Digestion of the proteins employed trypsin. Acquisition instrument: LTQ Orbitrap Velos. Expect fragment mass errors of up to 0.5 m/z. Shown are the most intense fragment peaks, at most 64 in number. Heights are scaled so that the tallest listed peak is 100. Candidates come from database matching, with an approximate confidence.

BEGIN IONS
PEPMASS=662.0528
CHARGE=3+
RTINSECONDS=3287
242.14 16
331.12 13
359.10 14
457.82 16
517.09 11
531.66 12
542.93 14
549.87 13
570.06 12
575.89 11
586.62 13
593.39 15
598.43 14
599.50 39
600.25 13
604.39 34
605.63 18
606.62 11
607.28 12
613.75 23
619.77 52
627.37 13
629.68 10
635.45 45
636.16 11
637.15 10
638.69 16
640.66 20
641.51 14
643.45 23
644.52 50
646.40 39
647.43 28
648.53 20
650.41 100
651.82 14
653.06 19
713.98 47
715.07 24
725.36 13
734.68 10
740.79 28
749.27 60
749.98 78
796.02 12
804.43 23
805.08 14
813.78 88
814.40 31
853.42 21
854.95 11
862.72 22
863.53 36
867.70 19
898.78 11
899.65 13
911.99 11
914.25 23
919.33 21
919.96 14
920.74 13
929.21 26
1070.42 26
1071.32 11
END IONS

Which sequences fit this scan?
1. STAVKALTGGIAHLFKQNK	0.99

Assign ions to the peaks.
b3-H2O = 242.14 | b4 = 359.10 | y7++ = 457.82 | y15+++ = 542.93 | y9++ = 549.87 | y17+++ = 599.50 | b13++ = 604.39 | y5-H2O = 646.40 | y13++ = 713.98 | b15++ = 734.68 | y14++ = 749.27 | y15++ = 813.78 | b17++ = 862.72 | y17++ = 898.78

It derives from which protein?
Dihydrolipoyl dehydrogenase, mitochondrial (DLD, P09622), residues 128 to 146.